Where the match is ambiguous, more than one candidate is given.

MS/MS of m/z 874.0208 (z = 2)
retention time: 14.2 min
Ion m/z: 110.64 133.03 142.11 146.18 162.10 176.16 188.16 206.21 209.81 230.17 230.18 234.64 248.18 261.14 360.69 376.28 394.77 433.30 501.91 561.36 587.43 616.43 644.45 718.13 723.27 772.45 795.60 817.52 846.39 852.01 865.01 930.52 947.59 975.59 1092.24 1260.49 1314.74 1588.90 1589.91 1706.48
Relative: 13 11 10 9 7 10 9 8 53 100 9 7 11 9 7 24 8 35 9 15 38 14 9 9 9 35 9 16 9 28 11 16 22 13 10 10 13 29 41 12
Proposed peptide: [TMT6plex]-K[TMT6plex]TEGTPNQGK[TMT6plex]
Chance of being right: 0.99
Molecular formula: C67[13C]12H134N17[15N]3O23
Calculated mass: 1746.0244 Da
Precursor mass error: +1.5 ppm
From protein: Ribosome-binding protein 1 (RRBP1, Q9P2E9)
Position in protein: 231-240
Species: Homo sapiens
Neutral mass: 1746.027 Da
Ion assignments: 376.28 y1, 433.30 y2, 561.36 y3, 772.45 y5, 930.52 y7, 587.43 b1, 817.52 b3, 975.59 b5, 1314.74 b8, 947.59 a5, 865.01 prec-H2O^2, 230.17 cleaved tag

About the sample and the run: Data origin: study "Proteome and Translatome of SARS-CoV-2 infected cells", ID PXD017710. The sample analysed here came from Homo sapiens. Recorded for this sample: run type: fraction series; material: cells; fraction: 5. Cleaved with trypsin. Measured on Q Exactive HF (HCD).